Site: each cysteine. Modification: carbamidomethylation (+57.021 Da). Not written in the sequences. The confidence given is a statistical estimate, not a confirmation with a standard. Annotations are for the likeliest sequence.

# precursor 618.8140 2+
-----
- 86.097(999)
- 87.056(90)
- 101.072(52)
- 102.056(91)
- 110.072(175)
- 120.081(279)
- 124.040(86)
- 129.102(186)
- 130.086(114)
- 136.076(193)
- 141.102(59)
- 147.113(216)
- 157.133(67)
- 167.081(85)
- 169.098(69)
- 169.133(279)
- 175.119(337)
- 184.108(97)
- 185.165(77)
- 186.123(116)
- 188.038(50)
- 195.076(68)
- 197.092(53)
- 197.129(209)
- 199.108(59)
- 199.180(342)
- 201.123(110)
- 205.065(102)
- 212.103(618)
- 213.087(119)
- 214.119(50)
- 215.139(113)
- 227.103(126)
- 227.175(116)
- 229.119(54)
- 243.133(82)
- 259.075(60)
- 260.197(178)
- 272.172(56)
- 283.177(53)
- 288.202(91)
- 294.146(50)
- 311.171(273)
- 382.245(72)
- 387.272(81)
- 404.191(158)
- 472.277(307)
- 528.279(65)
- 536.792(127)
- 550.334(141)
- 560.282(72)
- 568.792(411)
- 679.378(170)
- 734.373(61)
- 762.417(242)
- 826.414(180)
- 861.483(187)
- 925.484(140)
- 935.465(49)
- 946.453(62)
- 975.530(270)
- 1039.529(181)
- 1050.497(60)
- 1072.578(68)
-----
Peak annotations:
86.097: immonium L/I
102.056: immonium E
120.081: immonium F
129.102: y_1-H2O
130.086: y_1-NH3
147.113: y_1
199.180: a_2
227.175: b_2
260.197: y_2
472.277: y_4
734.373: y_6
946.453: y_8-CH4SO
Best match: ILEM[Oxidation]FDPDLK
Probability correct: 99%
Monoisotopic mass: 1235.6108 Da | Precursor mass error: +2.2 ppm | Share of listed intensity explained: 30% | Bonds covered: 5 of 9 | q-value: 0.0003 | Source protein: CUB_2 domain-containing protein (CELE_Y46D2A.2, Q9N4X1) | Position in protein: 198-207 | Neutral mass: 1235.613 Da | Residues whose order the peaks leave open: E3-M4, F5-D6, P7-D8
Likely co-fragmented peptide: VPNVM[Oxidation]EYVIR/2 at m/z 618.33, with y_1 175.119, b_2 197.129, y_2 288.202, b_3 311.171, y_3 387.272, y_4 550.334, y_5 679.378, y_6 826.414, y_7 925.484, y_8 1039.529

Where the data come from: The study covers Caenorhabditis elegans and Homo sapiens. For digestion, trypsin was used. Fragmentation: HCD; instrument: Q Exactive HF.